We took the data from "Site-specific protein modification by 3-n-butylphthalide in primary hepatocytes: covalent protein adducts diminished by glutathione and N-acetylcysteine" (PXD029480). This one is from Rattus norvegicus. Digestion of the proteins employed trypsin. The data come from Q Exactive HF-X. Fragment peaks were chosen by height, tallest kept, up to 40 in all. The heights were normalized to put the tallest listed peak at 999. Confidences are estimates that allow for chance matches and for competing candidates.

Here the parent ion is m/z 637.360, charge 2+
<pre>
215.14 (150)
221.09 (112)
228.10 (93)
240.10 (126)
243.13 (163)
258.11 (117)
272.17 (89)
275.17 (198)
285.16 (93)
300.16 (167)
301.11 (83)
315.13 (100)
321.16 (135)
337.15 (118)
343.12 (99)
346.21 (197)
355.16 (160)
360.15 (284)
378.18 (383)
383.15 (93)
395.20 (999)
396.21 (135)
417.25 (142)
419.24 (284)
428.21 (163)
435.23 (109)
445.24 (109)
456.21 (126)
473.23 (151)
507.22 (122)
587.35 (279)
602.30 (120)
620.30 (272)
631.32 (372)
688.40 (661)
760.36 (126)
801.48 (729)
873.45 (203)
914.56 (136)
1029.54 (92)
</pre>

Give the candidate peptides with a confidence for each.
STGNIITGLAAGAK, probability 99%

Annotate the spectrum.
b3-H2O: 228.10
y3: 275.17
b4-NH3: 343.12
y4: 346.21
b4: 360.15
y5: 417.25
a5: 445.24
b5-NH3: 456.21
b5: 473.23
y7: 587.35
y8: 688.40
y9: 801.48
y10: 914.56

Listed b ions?
b4 and b5.